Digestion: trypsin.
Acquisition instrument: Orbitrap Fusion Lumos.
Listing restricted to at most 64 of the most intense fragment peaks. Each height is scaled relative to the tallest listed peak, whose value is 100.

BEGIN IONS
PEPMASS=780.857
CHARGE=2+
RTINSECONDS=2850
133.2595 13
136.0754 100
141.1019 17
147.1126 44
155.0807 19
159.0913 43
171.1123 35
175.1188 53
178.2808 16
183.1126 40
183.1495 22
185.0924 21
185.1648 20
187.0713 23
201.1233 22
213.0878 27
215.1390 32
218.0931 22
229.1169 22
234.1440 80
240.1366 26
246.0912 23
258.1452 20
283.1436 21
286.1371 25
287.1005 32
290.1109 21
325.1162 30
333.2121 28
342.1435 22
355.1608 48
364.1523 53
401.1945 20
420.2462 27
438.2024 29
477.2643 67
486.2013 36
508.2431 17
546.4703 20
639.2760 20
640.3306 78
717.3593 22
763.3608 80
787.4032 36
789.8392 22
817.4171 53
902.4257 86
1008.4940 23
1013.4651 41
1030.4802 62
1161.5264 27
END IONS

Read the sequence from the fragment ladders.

Precursor at m/z 780.857 and 2+, hence neutral mass 1559.699 Da.

We read the y series from the C-terminus, starting from water plus a proton (19.018):
y1 147.1126: +128.0948 = K
y2 234.1440: +87.0314 = S
y3 333.2121: +99.0681 = V
y4 420.2462: +87.0341 = S
y5 477.2643: +57.0181 = G
y6 640.3306: +163.0663 = Y
y7 787.4032: +147.0726 = F
y8 902.4257: +115.0225 = D
y9 1030.4802: +128.0545 = Q
y10 1161.5264: +131.0462 = M
Intact peptide (MH+) less the final y ion: 399.18 = residues not identified by this step

Start at 1.007 (a proton) and follow the b series from the N-terminus:
b2 171.1123: +170.1050 = possibly A + V, or G + L/I
b3 286.1371: +115.0248 = D

Between the cleavages of b 286.1371 and y 1161.5264, by the precursor mass: 114.05 = N

Putting the steps together: <170.1050>DNMQDFYGSVSK. This is not a full sequence.

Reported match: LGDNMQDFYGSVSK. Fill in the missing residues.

170.1050: LG, 170.106 by calculation
Whole peptide: calculated 1559.693 Da, measured 1559.699.

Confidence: 0.99
Labelled peaks: 136.0754 Y immonium, 147.1126 y1, 171.1123 b2, 218.0931 NM-CO internal, 234.1440 y2, 246.0912 NM internal, 258.1452 a3, 286.1371 b3, 287.1005 GDN internal, 333.2121 y3, 420.2462 y4, 477.2643 y5, 640.3306 y6, 787.4032 y7, 902.4257 y8, 1013.4651 y9-NH3, 1030.4802 y9, 1161.5264 y10